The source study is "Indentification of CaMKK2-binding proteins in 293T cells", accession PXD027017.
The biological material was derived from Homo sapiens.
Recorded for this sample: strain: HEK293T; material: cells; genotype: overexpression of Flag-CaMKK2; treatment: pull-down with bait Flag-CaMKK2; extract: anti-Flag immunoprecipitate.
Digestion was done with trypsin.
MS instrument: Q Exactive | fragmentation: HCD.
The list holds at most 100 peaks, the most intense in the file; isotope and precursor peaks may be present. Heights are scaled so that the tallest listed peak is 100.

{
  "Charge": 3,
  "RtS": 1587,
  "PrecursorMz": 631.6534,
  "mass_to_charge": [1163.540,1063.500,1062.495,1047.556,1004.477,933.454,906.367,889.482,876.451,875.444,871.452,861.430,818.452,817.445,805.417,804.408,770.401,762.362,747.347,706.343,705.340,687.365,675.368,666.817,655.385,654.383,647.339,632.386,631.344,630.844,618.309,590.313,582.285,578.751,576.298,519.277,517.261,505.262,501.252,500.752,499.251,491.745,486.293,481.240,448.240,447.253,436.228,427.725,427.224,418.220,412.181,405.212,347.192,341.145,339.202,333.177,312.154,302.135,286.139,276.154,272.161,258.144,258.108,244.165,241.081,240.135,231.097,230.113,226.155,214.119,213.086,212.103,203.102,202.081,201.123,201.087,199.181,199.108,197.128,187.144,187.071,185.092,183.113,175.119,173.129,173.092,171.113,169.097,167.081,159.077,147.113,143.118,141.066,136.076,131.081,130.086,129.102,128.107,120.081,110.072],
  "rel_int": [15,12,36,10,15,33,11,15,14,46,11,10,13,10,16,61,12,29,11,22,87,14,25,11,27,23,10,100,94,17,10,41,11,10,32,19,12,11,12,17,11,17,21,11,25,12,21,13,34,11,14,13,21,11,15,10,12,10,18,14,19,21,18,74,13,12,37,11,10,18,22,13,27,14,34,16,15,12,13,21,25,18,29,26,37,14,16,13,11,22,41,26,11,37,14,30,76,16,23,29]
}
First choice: (+57.02)-TLKGETTTEAVDAATAEK
Confidence in the match: 85%
Modifications: carbamidomethylation on the N-terminus | Molecular formula: C78H133N21O33 | Error: +0.5 ppm | Share of listed intensity explained: 37% | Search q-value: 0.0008 | Protein match: Immunoglobulin G-binding protein G (spg, P06654) | Species: Streptococcus sp.
Fragment annotation: 147.113 y1 | 276.154 y2 | 347.192 y3 | 448.240 y4 | 519.277 y5 | 590.313 y6 | 705.340 y7 | 804.408 y8 | 875.444 y9 | 1004.477 y10 | 747.347 y15++ | 159.077 b1 | 272.161 b2 | 687.365 b6 | 129.102 y1-H2O | 130.086 y1-NH3 | 258.144 y2-H2O | 770.401 b7-H2O | 871.452 b8-H2O | 436.228 b8-H2O++ | 500.752 b9-H2O++ | 131.081 a1 | 244.165 a2 | 258.108 internal-DAA | 286.139 internal-AVD | 302.135 internal-TEA | 501.252 b9-H2O++ isotope | 706.343 y7 isotope | 805.417 y8 isotope | 876.451 y9 isotope